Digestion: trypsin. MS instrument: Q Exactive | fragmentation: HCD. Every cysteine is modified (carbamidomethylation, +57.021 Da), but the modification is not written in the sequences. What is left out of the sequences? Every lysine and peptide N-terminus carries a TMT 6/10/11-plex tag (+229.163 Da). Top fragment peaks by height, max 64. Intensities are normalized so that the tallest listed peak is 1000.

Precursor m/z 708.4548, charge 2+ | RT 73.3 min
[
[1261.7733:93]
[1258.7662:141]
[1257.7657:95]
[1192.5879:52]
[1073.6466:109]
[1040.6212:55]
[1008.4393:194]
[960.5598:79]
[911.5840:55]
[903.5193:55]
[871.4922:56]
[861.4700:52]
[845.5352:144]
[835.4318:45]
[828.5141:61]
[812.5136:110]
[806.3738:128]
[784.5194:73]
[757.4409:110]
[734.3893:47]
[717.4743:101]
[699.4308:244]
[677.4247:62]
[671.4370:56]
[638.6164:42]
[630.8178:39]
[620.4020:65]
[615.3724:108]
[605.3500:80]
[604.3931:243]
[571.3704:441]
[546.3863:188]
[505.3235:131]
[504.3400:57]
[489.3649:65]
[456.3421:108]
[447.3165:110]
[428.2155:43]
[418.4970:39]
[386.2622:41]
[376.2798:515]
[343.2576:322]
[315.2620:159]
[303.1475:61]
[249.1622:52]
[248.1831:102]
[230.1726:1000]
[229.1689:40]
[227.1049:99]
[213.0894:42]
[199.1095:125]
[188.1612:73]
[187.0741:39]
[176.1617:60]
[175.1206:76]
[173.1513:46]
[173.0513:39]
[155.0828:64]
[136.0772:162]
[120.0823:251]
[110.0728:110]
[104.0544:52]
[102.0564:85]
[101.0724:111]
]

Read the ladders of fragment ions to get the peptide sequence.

The precursor appears at m/z 708.4548 with charge 2+; its neutral mass is 1414.895 Da.

Beginning at water plus a proton (19.018), read the y ions from the C-terminus:
y1 376.2798: +357.2620 = K(+229.16)
y2 505.3235: +129.0437 = E
y3 604.3931: +99.0696 = V
y4 717.4743: +113.0812 = L/I
y5 845.5352: +128.0609 = Q
y6 960.5598: +115.0246 = D
y7 1073.6466: +113.0868 = L/I
From the final y ion to the whole peptide (MH+): 342.26 = L/I with the terminal +229.16

The b-ion series, read from the N-terminus, with a start of 1.007 (one proton):
b1 343.2576: +342.2503 = L/I with the terminal +229.16
b2 456.3421: +113.0845 = L/I
b3 571.3704: +115.0283 = D
b4 699.4308: +128.0604 = Q
b5 812.5136: +113.0828 = L/I
b6 911.5840: +99.0704 = V
b7 1040.6212: +129.0372 = E
Interval from the last b ion to the full peptide (MH+ less H2O): 357.27 = K(+229.16)

The assignment is LLDQIVEK, and calculation gives its mass as 1414.880 Da. Note that the steps do not separate L from I.

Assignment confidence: 0.99
Ion assignments:
* 101.0724 = Q immonium
* 102.0564 = E immonium
* 230.1726 = whole tag
* 315.2620 = a1
* 343.2576 = b1
* 376.2798 = y1
* 456.3421 = b2
* 505.3235 = y2
* 571.3704 = b3
* 604.3931 = y3
* 671.4370 = a4
* 699.4308 = b4
* 717.4743 = y4
* 784.5194 = a5
* 812.5136 = b5
* 828.5141 = y5-NH3
* 845.5352 = y5
* 911.5840 = b6
* 960.5598 = y6
* 1040.6212 = b7
* 1073.6466 = y7